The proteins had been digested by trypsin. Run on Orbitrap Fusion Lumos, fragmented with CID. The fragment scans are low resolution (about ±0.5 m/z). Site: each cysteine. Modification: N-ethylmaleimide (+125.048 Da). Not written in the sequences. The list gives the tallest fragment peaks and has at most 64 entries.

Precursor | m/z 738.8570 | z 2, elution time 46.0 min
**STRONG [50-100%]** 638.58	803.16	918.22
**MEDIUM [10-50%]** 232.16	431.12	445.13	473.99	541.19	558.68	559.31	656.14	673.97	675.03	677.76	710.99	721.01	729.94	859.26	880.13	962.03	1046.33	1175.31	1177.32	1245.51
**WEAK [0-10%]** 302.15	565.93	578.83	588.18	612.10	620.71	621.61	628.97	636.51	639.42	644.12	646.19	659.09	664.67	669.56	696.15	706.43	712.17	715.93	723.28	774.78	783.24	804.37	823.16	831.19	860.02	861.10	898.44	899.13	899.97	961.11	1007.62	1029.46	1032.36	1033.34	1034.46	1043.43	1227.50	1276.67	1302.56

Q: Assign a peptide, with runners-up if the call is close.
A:
* SLTEQDPFNNVGR (confidence 99%)

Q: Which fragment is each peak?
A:
- y7, 803.16
- y8, 918.22
- y11++, 638.58
- b6, 673.97
- parent-H2O++, 729.94
- y9, 1046.33
- y5 or b5, 559.31
- b4, 431.12
- b11, 1245.51
- b6-H2O, 656.14
- b6 isotope, 675.03
- y4, 445.13
- b5-H2O or y5-H2O, 541.19
- y2, 232.16
- y10, 1175.31
- y6, 706.43
- y10++, 588.18
- y9-NH3, 1029.46
- a6, 646.19
- b9, 1032.36
- b12, 1302.56
- b11-H2O, 1227.50
- b3, 302.15

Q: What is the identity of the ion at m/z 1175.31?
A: Ion y10 is the peak at m/z 1175.31: the last 10 residues (EQDPFNNVGR), charge 1+.